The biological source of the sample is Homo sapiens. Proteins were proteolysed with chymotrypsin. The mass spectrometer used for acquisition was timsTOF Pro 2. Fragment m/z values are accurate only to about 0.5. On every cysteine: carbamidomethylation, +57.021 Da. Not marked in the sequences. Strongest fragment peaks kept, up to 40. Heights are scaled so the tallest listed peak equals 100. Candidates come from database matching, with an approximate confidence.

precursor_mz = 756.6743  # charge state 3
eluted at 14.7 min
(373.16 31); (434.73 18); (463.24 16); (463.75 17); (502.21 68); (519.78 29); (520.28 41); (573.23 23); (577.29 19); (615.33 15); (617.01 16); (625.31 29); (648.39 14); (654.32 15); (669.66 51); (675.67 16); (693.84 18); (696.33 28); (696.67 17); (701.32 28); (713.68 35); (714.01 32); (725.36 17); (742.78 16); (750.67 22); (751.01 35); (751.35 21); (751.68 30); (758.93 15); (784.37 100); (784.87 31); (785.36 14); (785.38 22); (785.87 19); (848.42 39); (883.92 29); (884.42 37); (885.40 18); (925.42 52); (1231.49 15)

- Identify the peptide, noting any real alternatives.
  {"[Acetyl]-SDQEAKPSTEDLGDKKEGEY": 0.99}

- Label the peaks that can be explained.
  y14++ 784.37, b4 502.21, y8 925.42, y15++ 848.42, y16++ 884.42, precursor-H2O+++ 751.01, y19+++ 713.68, b3 373.16, y9++ 519.78, y5 625.31, b6 701.32, b5 573.23, y10++ 577.29, b19+++ 696.67, y18+++ 675.67, y8++ 463.24

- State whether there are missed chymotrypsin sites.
  missed=1; after L12.